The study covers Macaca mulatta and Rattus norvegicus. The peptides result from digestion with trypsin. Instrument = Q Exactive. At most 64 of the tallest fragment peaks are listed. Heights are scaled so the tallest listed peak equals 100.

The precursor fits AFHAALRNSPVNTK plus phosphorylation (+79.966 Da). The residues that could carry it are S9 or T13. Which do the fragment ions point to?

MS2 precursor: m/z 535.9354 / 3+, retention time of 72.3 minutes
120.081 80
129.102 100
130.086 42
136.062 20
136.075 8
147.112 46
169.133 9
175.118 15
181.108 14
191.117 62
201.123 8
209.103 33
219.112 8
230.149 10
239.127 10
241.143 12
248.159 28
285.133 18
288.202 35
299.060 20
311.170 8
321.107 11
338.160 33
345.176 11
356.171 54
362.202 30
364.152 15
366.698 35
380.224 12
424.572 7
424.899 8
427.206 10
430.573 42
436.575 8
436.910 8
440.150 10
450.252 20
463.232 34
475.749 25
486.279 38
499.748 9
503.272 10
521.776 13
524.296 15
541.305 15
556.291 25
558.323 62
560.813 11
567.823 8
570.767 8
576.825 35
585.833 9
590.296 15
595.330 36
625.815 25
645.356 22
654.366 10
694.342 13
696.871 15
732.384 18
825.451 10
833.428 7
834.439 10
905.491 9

S9 is the site: AFHAALRNS[Phospho]PVNTK. The signal assigned to y2 at 248.159, y3 at 362.202 and y5 at 558.323 is compatible with S9 and not with T13.

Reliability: 0.99
Matched peaks: Imm-F 120.081, y1-H2O 129.102, y1-NH3 130.086, y1 147.112, int. HA-CO 181.108, a2 191.117, int. HA 209.103, b2 219.112, y2-H2O 230.149, y2 248.159, int. FH 285.133, int. PVN 311.170, b3-H2O 338.160, y3-NH3 345.176, b3 356.171, y3 362.202, b4 427.206, y12(3+) 463.232, b9-H3PO4(2+) 475.749, prec-H3PO4(3+) 503.272, y5 558.323, y11-H3PO4(2+) 576.825, y10(2+) 590.296, y11(2+) 625.815, y12-H3PO4(2+) 645.356, y12(2+) 694.342